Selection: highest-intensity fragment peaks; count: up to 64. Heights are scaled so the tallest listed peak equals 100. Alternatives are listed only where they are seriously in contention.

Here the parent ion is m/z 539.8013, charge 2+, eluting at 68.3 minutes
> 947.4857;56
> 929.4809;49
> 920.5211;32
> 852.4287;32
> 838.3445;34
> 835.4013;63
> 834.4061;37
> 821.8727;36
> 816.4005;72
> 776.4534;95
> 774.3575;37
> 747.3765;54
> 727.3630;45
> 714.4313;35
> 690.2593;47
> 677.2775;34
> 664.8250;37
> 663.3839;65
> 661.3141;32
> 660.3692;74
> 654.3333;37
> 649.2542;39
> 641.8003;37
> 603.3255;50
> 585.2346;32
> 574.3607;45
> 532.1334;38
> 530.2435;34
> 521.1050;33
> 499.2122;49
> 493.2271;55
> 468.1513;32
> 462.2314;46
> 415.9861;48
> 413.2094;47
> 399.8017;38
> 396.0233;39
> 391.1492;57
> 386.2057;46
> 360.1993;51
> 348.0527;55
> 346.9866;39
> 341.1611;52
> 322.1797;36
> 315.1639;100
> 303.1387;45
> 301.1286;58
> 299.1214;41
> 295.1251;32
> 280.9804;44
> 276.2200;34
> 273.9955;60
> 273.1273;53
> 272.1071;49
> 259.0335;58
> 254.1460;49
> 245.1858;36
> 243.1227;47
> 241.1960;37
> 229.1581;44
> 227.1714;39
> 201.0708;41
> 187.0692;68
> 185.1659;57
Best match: ILYHGYSLL
How sure: uncertain
Marked peaks:
> 947.4857;56 [b8]
> 929.4809;49 [b8-H2O]
> 920.5211;32 [unassigned]
> 852.4287;32 [y7]
> 838.3445;34 [unassigned]
> 835.4013;63 [unassigned]
> 834.4061;37 [b7]
> 821.8727;36 [unassigned]
> 816.4005;72 [b7-H2O]
> 776.4534;95 [unassigned]
> 774.3575;37 [unassigned]
> 747.3765;54 [b6]
> 727.3630;45 [unassigned]
> 714.4313;35 [unassigned]
> 690.2593;47 [unassigned]
> 677.2775;34 [unassigned]
> 664.8250;37 [unassigned]
> 663.3839;65 [unassigned]
> 661.3141;32 [unassigned]
> 660.3692;74 [unassigned]
> 654.3333;37 [unassigned]
> 649.2542;39 [unassigned]
> 641.8003;37 [unassigned]
> 603.3255;50 [unassigned]
> 585.2346;32 [unassigned]
> 574.3607;45 [unassigned]
> 532.1334;38 [unassigned]
> 530.2435;34 [unassigned]
> 521.1050;33 [unassigned]
> 499.2122;49 [unassigned]
> 493.2271;55 [unassigned]
> 468.1513;32 [unassigned]
> 462.2314;46 [unassigned]
> 415.9861;48 [unassigned]
> 413.2094;47 [unassigned]
> 399.8017;38 [unassigned]
> 396.0233;39 [unassigned]
> 391.1492;57 [unassigned]
> 386.2057;46 [unassigned]
> 360.1993;51 [unassigned]
> 348.0527;55 [unassigned]
> 346.9866;39 [unassigned]
> 341.1611;52 [unassigned]
> 322.1797;36 [unassigned]
> 315.1639;100 [unassigned]
> 303.1387;45 [unassigned]
> 301.1286;58 [unassigned]
> 299.1214;41 [unassigned]
> 295.1251;32 [unassigned]
> 280.9804;44 [unassigned]
> 276.2200;34 [unassigned]
> 273.9955;60 [unassigned]
> 273.1273;53 [unassigned]
> 272.1071;49 [unassigned]
> 259.0335;58 [unassigned]
> 254.1460;49 [unassigned]
> 245.1858;36 [y2]
> 243.1227;47 [unassigned]
> 241.1960;37 [unassigned]
> 229.1581;44 [unassigned]
> 227.1714;39 [b2]
> 201.0708;41 [unassigned]
> 187.0692;68 [unassigned]
> 185.1659;57 [unassigned]

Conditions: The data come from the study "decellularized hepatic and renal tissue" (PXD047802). The sample originates from Mus musculus. Cleaved with trypsin. MS/MS acquired on impact II.